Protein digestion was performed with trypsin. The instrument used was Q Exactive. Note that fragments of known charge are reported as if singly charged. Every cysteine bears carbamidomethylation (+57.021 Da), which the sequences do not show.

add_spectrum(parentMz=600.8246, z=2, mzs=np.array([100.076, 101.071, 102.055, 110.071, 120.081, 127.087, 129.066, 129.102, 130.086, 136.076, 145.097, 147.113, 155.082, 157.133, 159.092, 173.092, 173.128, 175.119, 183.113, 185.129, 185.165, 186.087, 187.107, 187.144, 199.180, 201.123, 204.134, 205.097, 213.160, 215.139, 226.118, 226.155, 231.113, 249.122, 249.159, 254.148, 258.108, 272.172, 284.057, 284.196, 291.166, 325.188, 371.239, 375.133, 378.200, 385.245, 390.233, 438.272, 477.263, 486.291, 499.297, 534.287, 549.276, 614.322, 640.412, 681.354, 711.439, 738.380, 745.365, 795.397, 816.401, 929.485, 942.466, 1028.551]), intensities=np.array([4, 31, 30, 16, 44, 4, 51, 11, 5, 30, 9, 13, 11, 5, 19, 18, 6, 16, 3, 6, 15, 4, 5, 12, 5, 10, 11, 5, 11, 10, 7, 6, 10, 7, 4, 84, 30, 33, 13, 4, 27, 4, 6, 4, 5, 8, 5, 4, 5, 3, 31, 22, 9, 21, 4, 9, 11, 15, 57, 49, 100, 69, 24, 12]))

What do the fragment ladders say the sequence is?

Precursor record: m/z 600.8246 | charge 2+ | neutral mass 1199.635 Da.

y ions read from the C-terminal end; the starting point is water plus a proton (19.018):
y1 175.119: +156.101 = R
y2 272.172: +97.053 = P
y3 371.239: +99.067 = V
y4 499.297: +128.058 = Q
y5 614.322: +115.025 = D
y6 745.365: +131.043 = M
y7 816.401: +71.036 = A
y9 1028.551: +212.150 = a gap (could be L/I + V, in either order)
Delta (MH+ - last y): 172.09 = a gap (could be A + T, in either order)

b ions read from the N-terminal end; the starting point is a proton (1.007):
b2 173.092: +172.085 = a gap (could be A + T, in either order)
b4 385.245: +212.153 = a gap (could be L/I + V, in either order)
b? 929.485: +544.240 = an unassigned stretch
From: last b ion; to: whole peptide (MH+ - H2O); difference: 253.15 = a gap (could be P + R, in either order)

These steps get as far as {172.085}{212.153}AMDQVPR, leaving the gaps open.

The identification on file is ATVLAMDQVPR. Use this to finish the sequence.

Gap 172.085 -> AT (172.085)
Gap 212.153 -> VL (212.152)
The peptide's calculated mass is 1199.633 Da.

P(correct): 0.99
Marked peaks: imm(Q) = 101.071 | a2 = 145.097 | b2-H2O = 155.082 | int(LA-CO) = 157.133 | b2 = 173.092 | int(TV-CO) = 173.128 | y1 = 175.119 | int(TV-H2O) = 183.113 | int(LA) = 185.129 | int(VL-CO) = 185.165 | int(TV) = 201.123 | int(VL) = 213.160 | b3-H2O = 254.148 | y2 = 272.172 | int(VLA) = 284.196 | int(QVP) = 325.188 | y3 = 371.239 | int(MDQ) = 375.133 | b4 = 385.245 | b5-H2O = 438.272 | y4 = 499.297 | y5 = 614.322 | y6 = 745.365 | y7 = 816.401 | b9 = 929.485 | y9 = 1028.551